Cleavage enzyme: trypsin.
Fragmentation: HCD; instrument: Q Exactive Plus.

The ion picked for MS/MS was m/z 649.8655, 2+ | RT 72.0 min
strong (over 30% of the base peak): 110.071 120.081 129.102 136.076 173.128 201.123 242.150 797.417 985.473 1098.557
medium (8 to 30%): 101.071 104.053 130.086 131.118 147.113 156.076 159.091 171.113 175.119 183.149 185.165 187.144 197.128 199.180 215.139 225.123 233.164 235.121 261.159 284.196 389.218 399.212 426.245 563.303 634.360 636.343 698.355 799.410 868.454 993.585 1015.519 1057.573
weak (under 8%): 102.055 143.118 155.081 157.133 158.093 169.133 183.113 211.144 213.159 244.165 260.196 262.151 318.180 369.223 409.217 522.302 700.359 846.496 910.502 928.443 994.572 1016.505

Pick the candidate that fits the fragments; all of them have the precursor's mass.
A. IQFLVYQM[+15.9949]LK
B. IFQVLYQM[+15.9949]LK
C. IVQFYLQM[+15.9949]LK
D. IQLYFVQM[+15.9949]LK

Answer: A

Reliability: 99%
Peaks accounted for:
Imm-Q 101.071
Imm-M 104.053
Imm-F 120.081
y1-H2O 129.102
y1-NH3 130.086
Imm-Y 136.076
y1 147.113
b2-NH3 225.123
b2 242.150
y2 260.196
b3 389.218
y6^2+ 399.212
y5 698.355
y6 797.417
y7 910.502
y8 1057.573